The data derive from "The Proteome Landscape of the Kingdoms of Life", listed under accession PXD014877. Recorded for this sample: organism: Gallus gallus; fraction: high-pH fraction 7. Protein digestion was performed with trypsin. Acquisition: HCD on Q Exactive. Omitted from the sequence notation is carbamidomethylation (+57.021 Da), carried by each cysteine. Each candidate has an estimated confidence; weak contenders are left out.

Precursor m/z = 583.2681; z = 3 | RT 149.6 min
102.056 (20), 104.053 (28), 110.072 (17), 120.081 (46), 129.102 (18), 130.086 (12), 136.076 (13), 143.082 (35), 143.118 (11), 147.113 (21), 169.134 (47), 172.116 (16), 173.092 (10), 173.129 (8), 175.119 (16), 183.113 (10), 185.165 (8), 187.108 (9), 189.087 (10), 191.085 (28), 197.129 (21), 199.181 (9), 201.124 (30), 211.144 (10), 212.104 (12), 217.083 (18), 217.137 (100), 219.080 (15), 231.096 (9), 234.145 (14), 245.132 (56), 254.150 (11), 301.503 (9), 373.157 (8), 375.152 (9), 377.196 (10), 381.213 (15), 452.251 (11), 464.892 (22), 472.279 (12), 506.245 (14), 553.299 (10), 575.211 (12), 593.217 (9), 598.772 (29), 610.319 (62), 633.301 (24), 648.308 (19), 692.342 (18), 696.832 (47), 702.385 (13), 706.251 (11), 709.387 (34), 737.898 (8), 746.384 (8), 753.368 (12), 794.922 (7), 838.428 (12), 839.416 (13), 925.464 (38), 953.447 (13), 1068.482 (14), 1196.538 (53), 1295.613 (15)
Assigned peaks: 147.113 y1+ +K, 234.145 y2+ +S, 381.213 y3+ +F, 452.251 y4+ +A, 553.299 y5+ +T, 610.319 y6+ +G, 709.387 y7+ +V, 838.428 y8+ +E, 925.464 y9+ +S, 219.080 b2+ +SM, 129.102 y1-H2O+, 130.086 y1-NH3+, 373.157 b4-H2O+, 575.211 b6-H2O+, 706.251 b7-H2O+, 191.085 a2+, 375.152 int TASD, 102.056 imm(E), 104.053 imm(M), 120.081 imm(F)
Call: SMTASDMVSEVGTAFSK
Estimated probability: 99%
Modified residues: none
Chemical formula: C72H118N18O28S2
Precursor mass error: +1.2 ppm
Share of listed intensity explained: 33%
Backbone bonds with an ion: 10 of 16
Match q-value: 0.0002
From protein: ATP-dependent (S)-NAD(P)H-hydrate dehydratase (NAXD, A0A8V0YHG3)
Species: Gallus gallus